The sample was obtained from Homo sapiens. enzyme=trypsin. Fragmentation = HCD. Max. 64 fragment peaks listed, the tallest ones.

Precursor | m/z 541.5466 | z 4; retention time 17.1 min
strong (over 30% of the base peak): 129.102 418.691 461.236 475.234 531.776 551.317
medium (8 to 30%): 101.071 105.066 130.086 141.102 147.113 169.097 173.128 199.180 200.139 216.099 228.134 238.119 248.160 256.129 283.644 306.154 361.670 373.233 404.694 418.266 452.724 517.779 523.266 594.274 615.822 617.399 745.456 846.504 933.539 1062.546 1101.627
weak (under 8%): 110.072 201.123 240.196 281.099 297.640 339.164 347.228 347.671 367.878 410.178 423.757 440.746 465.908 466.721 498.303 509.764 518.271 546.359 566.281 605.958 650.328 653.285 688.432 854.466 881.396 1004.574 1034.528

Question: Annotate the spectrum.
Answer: 147.113 [y_1], 248.160 [y_2], 347.228 [y_3], 418.266 [y_4], 546.359 [y_5], 617.399 [y_6], 688.432 [y_7], 745.456 [y_8], 373.233 [y_8²⁺], 846.504 [y_9], 423.757 [y_9²⁺], 933.539 [y_10], 1004.574 [y_11], 1101.627 [y_12], 551.317 [y_12²⁺], 367.878 [y_12³⁺], 594.274 [b_6], 297.640 [b_6²⁺], 361.670 [b_7²⁺], 418.691 [b_8²⁺], 475.234 [b_9²⁺], 1062.546 [b_10], 531.776 [b_10²⁺], 615.822 [b_12²⁺], 129.102 [y_1-H2O], 130.086 [y_1-NH3], 201.123 [y_4-NH3²⁺], 410.178 [b_8-NH3²⁺], 466.721 [b_9-NH3²⁺], 523.266 [b_10-NH3²⁺], 650.328 [b_13-H2O²⁺], 566.281 [a_6], 141.102 [internal PA-CO], 169.097 [internal PA], 200.139 [internal AK], 228.134 [internal NI], 238.119 [internal PAS-H2O], 256.129 [internal PAS], 101.071 [imm(Q)], 110.072 [imm(H)]

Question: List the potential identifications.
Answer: DGRGAHQNIIPASTGAAKAVTK
How sure: very strong, 99%

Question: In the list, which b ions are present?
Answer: b6, b7, b8, b9, b10 and b12.

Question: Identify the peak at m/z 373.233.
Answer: The signal at m/z 373.233 is annotated y_8²⁺: the last 8 residues (GAAKAVTK), charge 2+.

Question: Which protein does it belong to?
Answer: Glyceraldehyde-3-phosphate dehydrogenase, testis-specific (GAPDHS, O14556), residues 270 to 291.

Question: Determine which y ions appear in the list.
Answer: y1, y2, y3, y4, y5, y6, y7, y8, y9, y10, y11 and y12.